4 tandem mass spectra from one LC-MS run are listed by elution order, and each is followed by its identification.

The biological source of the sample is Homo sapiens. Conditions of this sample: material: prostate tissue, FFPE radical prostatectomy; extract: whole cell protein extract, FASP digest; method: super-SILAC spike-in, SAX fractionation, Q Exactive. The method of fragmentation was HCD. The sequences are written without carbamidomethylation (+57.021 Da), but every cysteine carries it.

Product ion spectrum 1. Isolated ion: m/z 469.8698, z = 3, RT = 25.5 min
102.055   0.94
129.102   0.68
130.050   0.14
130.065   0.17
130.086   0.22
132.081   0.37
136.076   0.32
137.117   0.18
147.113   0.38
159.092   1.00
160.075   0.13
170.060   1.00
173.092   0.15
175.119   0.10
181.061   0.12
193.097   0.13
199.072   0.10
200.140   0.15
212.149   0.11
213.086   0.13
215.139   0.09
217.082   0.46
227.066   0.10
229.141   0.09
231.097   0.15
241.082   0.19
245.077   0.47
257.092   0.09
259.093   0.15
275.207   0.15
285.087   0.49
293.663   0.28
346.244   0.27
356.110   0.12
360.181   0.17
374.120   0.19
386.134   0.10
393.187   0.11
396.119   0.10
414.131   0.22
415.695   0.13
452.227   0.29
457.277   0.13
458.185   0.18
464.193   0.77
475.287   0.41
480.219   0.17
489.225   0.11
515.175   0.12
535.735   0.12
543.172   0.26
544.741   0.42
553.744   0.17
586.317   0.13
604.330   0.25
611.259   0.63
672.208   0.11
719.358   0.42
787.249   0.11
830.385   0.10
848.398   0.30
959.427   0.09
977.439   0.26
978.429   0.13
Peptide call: WDEEEDEEAKK
Reliability: 0.99
Formula: C59H86N14O26 | Backbone bonds with an ion: 10 of 10 | From protein: Filamin-A (FLNA, P21333)
Annotation: imm W 159.092, imm E 102.055, precursor-NH3+++ 464.193, y1-H2O 129.102, y10++ 611.259, internal-DE 245.077, internal-DE-CO 217.082, y9-H2O++ 544.741, y6 719.358, y4 475.287, y1 147.113, y7 848.398, y5-H2O++ 293.663, y3 346.244, y8 977.439, y5 604.330, y1-NH3 130.086, internal-DEE 374.120, internal-EE-H2O 241.082, y6++ 360.181, y8-H2O++ 480.219, y9++ 553.744, internal-EE 259.093, internal-EE-CO 231.097, y2 275.207, internal-AK 200.140, y7-H2O++ 415.695, y5-H2O 586.317, y4-H2O 457.277, internal-DEE-H2O 356.110, y8++ 489.225, internal-DE-H2O 227.066, y7-H2O 830.385, y8-H2O 959.427, y4-H2O++ 229.141

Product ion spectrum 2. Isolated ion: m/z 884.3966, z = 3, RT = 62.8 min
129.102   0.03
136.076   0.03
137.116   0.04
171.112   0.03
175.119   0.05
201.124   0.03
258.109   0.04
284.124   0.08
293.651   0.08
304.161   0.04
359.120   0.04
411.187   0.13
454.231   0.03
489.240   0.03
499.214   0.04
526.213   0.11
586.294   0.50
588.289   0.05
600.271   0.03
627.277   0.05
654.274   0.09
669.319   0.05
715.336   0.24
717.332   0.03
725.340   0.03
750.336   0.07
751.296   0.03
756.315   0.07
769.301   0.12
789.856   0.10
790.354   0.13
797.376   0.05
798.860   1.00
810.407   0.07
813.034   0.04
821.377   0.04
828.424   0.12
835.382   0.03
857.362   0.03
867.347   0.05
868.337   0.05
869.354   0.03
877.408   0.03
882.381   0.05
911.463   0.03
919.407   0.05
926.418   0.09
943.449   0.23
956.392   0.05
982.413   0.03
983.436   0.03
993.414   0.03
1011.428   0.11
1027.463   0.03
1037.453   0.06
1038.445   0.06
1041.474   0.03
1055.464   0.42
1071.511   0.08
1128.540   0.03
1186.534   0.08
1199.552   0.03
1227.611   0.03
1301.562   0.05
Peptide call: VAPGESQQEEPPTDN(+0.98)QDIEPGQER
Reliability: 0.90
Lower-ranked matches: VAPGESQQEEPPTDNQ(+0.98)DIEPGQER - 0.05
The peaks do not settle the modification site.
Formula: C108H167N31O47 | Backbone bonds with an ion: 17 of 23 | From protein: P antigen family member 4 (PAGE4, O60829)
Annotation (best match): y14++ 798.860, y5 586.294, b10 1055.464, y6 715.336, y8 943.449, y14-NH3++ 790.354, internal-PPTD 411.187, y7 828.424, internal-PPTDN(+0.98) 526.213, y14-H2O++ 789.856, internal-PPTDN(+0.98)Q 654.274, b9 926.418, y10 1186.534, y9 1071.511, internal-PGE 284.124, y5++ 293.651, y13++ 750.336, y7-H2O 810.407, b10-NH3 1038.445, b10-H2O 1037.453, y1 175.119, b8 797.376, y11 1301.562, internal-PGESQQ 627.277, b7 669.319, internal-DN(+0.98)Q 359.120, internal-QE 258.109, y2 304.161, internal-PGESQ 499.214, y4 489.240, b2 171.112, a10 1027.463, b5 454.231

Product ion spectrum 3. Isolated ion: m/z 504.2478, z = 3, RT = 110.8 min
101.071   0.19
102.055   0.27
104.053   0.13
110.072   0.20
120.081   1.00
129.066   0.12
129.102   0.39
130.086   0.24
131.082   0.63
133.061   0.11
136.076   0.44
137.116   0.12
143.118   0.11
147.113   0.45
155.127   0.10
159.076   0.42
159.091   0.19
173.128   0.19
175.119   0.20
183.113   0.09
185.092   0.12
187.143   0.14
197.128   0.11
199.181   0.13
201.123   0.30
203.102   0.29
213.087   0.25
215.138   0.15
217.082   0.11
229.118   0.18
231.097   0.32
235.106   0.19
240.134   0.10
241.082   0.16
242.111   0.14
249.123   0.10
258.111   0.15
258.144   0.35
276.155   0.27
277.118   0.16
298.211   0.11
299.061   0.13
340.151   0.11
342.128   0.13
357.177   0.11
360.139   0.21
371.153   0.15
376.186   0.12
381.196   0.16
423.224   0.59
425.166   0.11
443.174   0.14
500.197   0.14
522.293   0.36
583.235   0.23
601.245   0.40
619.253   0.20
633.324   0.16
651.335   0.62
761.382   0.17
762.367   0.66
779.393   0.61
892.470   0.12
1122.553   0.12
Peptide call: SATEETLQEVFEK
Reliability: 0.99
Formula: C65H103N15O26 | Backbone bonds with an ion: 8 of 12 | From protein: Nucleolin (NCL, P19338)
Annotation: imm F 120.081, y6-NH3 762.367, a2 131.082, y5 651.335, y6 779.393, y3 423.224, y1 147.113, b2 159.076, b6-H2O 601.245, y1-H2O 129.102, y4 522.293, y2-H2O 258.144, internal-TE 231.097, internal-EV-CO 201.123, internal-TE-CO 203.102, y2 276.155, imm E 102.055, internal-TE-H2O 213.087, y1-NH3 130.086, internal-TEE 360.139, b6 619.253, imm Q 101.071, internal-EV 229.118, y6-H2O 761.382, y5-H2O 633.324, y6-H2O++ 381.196, internal-FE 277.118, internal-TL 215.138, b4-H2O 371.153, b3-H2O 242.111, b5-H2O 500.197, internal-TL-CO 187.143, internal-TEE-H2O 342.128, internal-EVF 376.186, y7 892.470, internal-TL-H2O 197.128, internal-QEV 357.177, internal-FE-CO 249.123

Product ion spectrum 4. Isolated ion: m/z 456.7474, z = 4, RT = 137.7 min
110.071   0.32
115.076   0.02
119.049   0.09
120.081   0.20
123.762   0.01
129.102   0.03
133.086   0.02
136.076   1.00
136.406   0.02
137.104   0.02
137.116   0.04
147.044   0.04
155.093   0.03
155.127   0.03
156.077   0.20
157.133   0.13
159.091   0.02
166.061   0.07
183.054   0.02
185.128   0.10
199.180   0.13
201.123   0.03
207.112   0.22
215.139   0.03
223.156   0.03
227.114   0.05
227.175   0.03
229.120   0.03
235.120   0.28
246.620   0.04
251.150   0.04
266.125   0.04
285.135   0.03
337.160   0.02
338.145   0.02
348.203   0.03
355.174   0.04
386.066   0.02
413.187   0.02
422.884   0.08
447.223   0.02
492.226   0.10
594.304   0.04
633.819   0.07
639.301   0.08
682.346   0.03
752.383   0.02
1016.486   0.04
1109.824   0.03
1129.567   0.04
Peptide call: YALLPHLYTLFHQAH
Reliability: 0.99
Formula: C89H126N22O20 | Backbone bonds with an ion: 10 of 14 | From protein: Lysosomal alpha-glucosidase (GAA, P10253)
Annotation: imm Y 136.076, imm H 110.071, internal-PH 235.120, a2 207.112, imm F 120.081, y1 156.077, internal-LL-CO 199.180, internal-AL-CO 157.133, internal-AL 185.128, y4 492.226, y5 639.301, y10+++ 422.884, y10++ 633.819, y2 227.114, y8 1016.486, internal-HL 251.150, y4++ 246.620, y9 1129.567, internal-HQ 266.125, y3 355.174, y11++ 682.346, internal-TL 215.139, b6++ 348.203, internal-HL-CO 223.156, internal-LL 227.175, internal-FH 285.135, y3-NH3 338.145, y6 752.383, y3-H2O 337.160